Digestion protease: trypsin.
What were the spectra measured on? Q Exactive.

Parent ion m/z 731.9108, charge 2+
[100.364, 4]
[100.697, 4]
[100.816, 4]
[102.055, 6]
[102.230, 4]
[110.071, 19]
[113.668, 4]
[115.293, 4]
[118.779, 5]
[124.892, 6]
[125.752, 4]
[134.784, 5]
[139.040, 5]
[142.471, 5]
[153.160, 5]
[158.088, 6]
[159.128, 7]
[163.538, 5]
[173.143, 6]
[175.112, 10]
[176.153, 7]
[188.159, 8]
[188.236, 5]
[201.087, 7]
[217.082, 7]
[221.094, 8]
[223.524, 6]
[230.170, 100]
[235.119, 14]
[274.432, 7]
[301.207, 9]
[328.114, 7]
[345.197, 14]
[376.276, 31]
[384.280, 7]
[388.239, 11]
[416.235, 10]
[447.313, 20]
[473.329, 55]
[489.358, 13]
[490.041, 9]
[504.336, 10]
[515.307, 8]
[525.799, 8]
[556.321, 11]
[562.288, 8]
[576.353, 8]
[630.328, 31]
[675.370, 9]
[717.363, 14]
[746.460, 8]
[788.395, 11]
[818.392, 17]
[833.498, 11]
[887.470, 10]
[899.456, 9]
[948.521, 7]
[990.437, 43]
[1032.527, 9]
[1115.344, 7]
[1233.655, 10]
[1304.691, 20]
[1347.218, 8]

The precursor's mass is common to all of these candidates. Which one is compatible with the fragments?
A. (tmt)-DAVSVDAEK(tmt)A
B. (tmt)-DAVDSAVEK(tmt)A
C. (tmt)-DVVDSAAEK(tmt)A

(tmt)-DAVDSAVEK(tmt)A, choice B.

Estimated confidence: 99%
Interpreted peaks: 447.313 is y_2 +K(tmt)A, 576.353 is y_3 +E, 746.460 is y_5 +AV, 833.498 is y_6 +S, 948.521 is y_7 +D, 345.197 is b_1 +(tmt)-D, 416.235 is b_2 +A, 515.307 is b_3 +V, 630.328 is b_4 +D, 717.363 is b_5 +S, 788.395 is b_6 +A, 887.470 is b_7 +V, 388.239 is a_2, 102.055 is imm. E, 230.170 is tag ion